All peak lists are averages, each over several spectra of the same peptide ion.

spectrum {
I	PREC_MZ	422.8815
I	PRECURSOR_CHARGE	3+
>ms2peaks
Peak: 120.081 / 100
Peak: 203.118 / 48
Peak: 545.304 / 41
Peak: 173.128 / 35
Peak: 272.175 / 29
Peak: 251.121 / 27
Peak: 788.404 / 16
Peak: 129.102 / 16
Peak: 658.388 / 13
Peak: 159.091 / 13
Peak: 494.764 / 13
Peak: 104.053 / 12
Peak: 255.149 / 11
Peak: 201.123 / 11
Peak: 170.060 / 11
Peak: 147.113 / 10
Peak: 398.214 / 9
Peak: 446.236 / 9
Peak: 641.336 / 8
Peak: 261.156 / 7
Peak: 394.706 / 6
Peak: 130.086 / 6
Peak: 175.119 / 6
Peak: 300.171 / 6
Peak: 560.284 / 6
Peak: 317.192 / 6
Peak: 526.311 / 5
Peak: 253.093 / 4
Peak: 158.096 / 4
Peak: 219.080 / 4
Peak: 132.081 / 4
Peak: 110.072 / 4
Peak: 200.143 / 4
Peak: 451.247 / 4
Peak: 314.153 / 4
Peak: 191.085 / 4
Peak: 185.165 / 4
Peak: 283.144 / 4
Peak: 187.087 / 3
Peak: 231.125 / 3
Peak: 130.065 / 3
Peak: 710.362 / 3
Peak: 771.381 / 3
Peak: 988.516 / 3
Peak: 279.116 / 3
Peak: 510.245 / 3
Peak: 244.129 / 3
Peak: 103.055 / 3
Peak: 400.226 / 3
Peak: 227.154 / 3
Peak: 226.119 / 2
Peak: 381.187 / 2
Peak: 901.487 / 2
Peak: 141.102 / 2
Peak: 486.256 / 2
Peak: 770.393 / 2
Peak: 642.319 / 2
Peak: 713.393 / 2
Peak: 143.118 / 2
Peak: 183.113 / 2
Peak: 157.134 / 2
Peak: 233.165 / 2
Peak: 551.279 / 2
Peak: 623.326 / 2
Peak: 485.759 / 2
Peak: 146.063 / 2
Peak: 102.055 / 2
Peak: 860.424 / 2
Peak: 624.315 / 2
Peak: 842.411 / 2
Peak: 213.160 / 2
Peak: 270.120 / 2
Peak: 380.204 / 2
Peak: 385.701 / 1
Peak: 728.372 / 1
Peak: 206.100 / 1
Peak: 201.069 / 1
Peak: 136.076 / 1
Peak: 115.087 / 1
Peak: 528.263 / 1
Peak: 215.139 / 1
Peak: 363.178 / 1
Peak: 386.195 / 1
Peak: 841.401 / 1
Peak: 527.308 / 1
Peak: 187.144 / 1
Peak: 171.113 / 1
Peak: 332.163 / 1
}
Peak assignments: y1 at 147.113, y2 at 261.156, y3 at 398.214, y4 at 526.311, y5 at 641.336, y6 at 788.404, y6++ at 394.706, y7 at 901.487, y7++ at 451.247, y8 at 988.516, y8++ at 494.764, y9++ at 560.284, b2 at 279.116, y1-H2O at 129.102, y1-NH3 at 130.086, y2-NH3 at 244.129, y3-H2O at 380.204, y3-NH3 at 381.187, y5-H2O at 623.326, y5-NH3 at 624.315, y6-H2O at 770.393, y6-NH3 at 771.381, y6-H2O++ at 385.701, y6-NH3++ at 386.195, y8-H2O++ at 485.759, y8-NH3++ at 486.256, y9-H2O++ at 551.279, a2 at 251.121, int. SL-CO at 173.128, int. SL-H2O at 183.113, int. MS-CO at 191.085, int. MS-H2O at 201.069, int. SL at 201.123, int. MS at 219.080, int. MSL-H2O at 314.153, int. MSL at 332.163, int. FDKH at 528.263, immonium M at 104.053, immonium H at 110.072, immonium F at 120.081, y4 M+1 at 527.308
Best match: FMSLFDKHNK
Confidence in the match: confident
Alternatives: none in contention
PTMs: none
Matched intensity: 56%
Bonds covered: 9 of 9
Order not fixed by the main ion series: none

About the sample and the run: The biological source of the sample is Escherichia coli. These are HCD spectra.